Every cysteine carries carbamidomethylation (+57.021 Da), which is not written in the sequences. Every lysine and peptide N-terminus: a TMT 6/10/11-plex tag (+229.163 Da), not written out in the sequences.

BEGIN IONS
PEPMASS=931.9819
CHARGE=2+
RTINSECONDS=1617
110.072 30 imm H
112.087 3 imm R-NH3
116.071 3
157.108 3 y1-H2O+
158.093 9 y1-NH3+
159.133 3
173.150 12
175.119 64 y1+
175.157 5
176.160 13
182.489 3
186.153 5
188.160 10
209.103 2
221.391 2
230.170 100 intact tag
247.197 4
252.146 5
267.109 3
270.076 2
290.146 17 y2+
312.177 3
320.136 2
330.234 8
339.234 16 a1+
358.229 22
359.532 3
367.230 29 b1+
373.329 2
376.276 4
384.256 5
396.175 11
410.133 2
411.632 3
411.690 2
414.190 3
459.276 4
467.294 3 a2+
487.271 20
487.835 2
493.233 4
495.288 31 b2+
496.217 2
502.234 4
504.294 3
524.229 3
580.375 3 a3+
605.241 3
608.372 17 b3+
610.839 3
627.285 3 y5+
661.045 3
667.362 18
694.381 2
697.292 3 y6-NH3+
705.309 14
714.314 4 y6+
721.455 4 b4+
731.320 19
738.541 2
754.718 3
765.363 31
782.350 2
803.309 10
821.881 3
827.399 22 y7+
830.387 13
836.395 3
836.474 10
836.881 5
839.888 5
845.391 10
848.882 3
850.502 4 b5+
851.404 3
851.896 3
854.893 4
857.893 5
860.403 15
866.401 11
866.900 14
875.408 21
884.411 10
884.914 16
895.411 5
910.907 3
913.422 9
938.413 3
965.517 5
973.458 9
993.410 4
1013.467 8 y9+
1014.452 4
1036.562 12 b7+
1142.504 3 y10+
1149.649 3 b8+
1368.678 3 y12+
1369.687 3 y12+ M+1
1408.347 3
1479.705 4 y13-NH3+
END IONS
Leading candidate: HQLLEADISAHEDR, probability 99%
Monoisotopic mass: 1861.9485 Da
Mass error: +0.4 ppm
Explained intensity: 45%
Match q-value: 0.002
Species: Mus musculus

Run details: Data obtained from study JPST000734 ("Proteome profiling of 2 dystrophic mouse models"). The sample was sourced from Mus musculus. Sample conditions: strain: C57BL/6 background; material: tibialis anterior muscle; health: mixed: healthy and Duchenne muscular dystrophy models; time: 16 weeks of age; multiplexed genotypes: wild type, mdx, mdx52 (3 mice each); fraction: IEF fraction 66. The enzyme used for digestion was trypsin. Acquisition: HCD on Q Exactive.